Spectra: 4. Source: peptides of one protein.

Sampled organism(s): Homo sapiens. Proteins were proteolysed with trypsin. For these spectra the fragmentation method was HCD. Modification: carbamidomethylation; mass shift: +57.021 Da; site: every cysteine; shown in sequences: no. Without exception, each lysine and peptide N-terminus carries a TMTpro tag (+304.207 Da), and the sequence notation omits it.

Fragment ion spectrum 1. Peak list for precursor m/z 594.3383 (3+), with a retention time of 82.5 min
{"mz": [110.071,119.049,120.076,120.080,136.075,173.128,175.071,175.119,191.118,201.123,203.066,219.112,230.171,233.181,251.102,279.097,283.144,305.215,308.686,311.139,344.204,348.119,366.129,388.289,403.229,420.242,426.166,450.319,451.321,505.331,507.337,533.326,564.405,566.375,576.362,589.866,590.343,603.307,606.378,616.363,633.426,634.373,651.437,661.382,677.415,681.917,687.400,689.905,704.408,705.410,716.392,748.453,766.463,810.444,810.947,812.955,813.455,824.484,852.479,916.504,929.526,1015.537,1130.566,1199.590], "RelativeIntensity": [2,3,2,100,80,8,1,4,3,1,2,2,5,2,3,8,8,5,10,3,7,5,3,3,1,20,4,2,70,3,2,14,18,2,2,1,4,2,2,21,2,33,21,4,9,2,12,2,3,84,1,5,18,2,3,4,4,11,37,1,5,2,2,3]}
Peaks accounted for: 451.321 y1, 564.405 y2, 651.437 y3, 766.463 y4, 929.526 y5, 420.242 b1, 533.326 b2, 634.373 b3, 705.410 b4, 852.479 b5, 1015.537 b6, 1130.566 b7, 633.426 y3-H2O, 748.453 y4-H2O, 616.363 b3-H2O, 687.400 b4-H2O, 1199.590 b8-H2O, 505.331 a2, 606.378 a3, 677.415 a4, 824.484 a5, 173.128 internal-SL-CO, 175.071 internal-DS-CO, 191.118 internal-AF-CO, 201.123 internal-SL, 203.066 internal-DS, 219.112 internal-AF, 251.102 internal-YD-CO, 279.097 internal-YD, 283.144 internal-FY-CO, 311.139 internal-FY, 348.119 internal-YDS-H2O, 366.129 internal-YDS, 426.166 internal-FYD, 120.080 F immonium, 136.075 Y immonium, 305.215 whole tag
Assignment: DITAFYDSLK
Chance of being right: 0.99
Other possibilities: none found

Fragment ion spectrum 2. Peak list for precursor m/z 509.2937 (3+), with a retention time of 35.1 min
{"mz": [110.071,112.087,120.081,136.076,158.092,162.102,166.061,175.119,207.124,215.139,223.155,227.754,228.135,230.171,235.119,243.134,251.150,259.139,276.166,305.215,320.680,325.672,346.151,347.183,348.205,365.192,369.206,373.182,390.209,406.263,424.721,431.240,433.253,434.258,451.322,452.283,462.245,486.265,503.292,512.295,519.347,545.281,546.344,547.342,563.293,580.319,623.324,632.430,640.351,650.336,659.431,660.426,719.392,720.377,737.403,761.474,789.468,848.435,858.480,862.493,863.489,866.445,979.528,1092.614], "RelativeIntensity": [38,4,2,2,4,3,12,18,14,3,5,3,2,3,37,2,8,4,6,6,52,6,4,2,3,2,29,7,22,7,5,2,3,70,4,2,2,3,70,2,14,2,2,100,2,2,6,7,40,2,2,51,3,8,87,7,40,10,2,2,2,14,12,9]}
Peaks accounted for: 175.119 y1, 276.166 y2, 390.209 y3, 503.292 y4, 640.351 y5, 320.680 y5++, 737.403 y6, 369.206 y6++, 866.445 y7, 979.528 y8, 1092.614 y9, 434.258 b1, 547.342 b2, 660.426 b3, 789.468 b4, 512.295 b6++, 158.092 y1-NH3, 259.139 y2-NH3, 373.182 y3-NH3, 486.265 y4-NH3, 623.324 y5-NH3, 719.392 y6-H2O, 720.377 y6-NH3, 848.435 y7-H2O, 424.721 y7-H2O++, 406.263 a1, 519.347 a2, 632.430 a3, 761.474 a4, 207.124 internal-PH-CO, 215.139 internal-LE-CO, 223.155 internal-HL-CO, 228.135 internal-LN, 235.119 internal-PH, 243.134 internal-LE, 251.150 internal-HL, 348.205 internal-PHL, 365.192 internal-HLN, 462.245 internal-PHLN, 563.293 internal-PHLNT, 110.071 H immonium, 112.087 R-NH3 immonium, 305.215 whole tag
Assignment: EILEPHLNTR
Chance of being right: 0.99
Other possibilities: none found

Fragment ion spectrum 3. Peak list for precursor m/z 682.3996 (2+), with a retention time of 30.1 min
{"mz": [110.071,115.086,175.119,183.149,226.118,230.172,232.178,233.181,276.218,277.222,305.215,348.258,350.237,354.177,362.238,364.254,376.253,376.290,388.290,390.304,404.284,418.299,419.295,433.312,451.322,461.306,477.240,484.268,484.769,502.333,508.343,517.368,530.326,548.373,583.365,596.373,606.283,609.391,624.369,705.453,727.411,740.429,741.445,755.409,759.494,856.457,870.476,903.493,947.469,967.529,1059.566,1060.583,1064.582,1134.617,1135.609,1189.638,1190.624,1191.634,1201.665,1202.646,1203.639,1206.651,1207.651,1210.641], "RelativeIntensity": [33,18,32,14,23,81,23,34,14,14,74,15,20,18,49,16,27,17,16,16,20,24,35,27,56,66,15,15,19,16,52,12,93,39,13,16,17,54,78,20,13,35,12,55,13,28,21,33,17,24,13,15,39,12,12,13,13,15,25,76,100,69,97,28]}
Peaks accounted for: 451.322 y1, 508.343 y2, 609.391 y3, 740.429 y4, 903.493 y5, 362.238 b1, 461.306 b2, 624.369 b3, 755.409 b4, 856.457 b5, 433.312 a2, 596.373 a3, 727.411 a4, 305.215 whole tag
Assignment: GVYMTGK
Chance of being right: 0.99
Other possibilities: none found

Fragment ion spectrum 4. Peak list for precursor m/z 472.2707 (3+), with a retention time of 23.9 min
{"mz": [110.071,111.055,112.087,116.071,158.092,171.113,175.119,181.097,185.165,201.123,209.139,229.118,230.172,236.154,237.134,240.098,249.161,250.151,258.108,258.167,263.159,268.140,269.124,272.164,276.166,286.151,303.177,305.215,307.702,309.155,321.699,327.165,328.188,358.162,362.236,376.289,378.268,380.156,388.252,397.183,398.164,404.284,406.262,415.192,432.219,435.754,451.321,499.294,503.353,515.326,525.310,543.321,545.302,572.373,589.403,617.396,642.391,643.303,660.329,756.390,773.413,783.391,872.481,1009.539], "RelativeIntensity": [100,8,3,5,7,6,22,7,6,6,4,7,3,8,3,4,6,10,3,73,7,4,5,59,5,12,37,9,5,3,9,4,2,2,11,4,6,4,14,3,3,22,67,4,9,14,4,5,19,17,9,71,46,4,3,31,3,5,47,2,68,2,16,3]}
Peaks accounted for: 175.119 y1, 303.177 y2, 432.219 y3, 545.302 y4, 660.329 y5, 773.413 y6, 872.481 y7, 1009.539 y8, 406.262 b1, 543.321 b2, 272.164 b2++, 642.391 b3, 321.699 b3++, 435.754 b5++, 158.092 y1-NH3, 286.151 y2-NH3, 415.192 y3-NH3, 643.303 y5-NH3, 756.390 y6-NH3, 525.310 b2-H2O, 263.159 b2-H2O++, 378.268 a1, 515.326 a2, 201.123 internal-LD-CO, 209.139 internal-HV-CO, 229.118 internal-LD, 237.134 internal-HV, 240.098 internal-EQ-H2O, 258.108 internal-EQ, 328.188 internal-VLD, 358.162 internal-DIE, 110.071 H immonium, 112.087 R-NH3 immonium, 305.215 whole tag
Assignment: THVLDIEQR
Chance of being right: 0.99
Other possibilities: none found

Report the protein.
Serine/threonine-protein kinase ATR (ATR, Q13535).